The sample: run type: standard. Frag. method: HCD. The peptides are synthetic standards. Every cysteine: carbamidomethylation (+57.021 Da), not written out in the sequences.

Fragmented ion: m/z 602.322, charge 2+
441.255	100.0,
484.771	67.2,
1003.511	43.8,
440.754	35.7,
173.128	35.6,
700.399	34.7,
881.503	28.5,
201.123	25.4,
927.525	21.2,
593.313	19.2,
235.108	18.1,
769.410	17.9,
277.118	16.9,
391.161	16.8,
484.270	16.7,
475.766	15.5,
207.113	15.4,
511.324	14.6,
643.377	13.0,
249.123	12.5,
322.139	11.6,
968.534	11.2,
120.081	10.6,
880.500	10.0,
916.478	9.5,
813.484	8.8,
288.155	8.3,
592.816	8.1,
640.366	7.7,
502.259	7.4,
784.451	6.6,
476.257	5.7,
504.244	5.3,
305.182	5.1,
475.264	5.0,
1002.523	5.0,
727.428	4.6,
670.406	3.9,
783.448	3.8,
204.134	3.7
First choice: FENLGPQLTGK [0.99]
Calculated monoisotopic mass: 1202.6295 Da
Matched intensity: 25%
Bond coverage: 6 of 10
Marked peaks: 120.081 imm F, 204.134 y2, 249.123 a2, 277.118 b2, 288.155 y3-17, 305.182 y3, 391.161 b3, 504.244 b4, 593.313 prec-18^2, 643.377 y6, 700.399 y7, 813.484 y8, 927.525 y9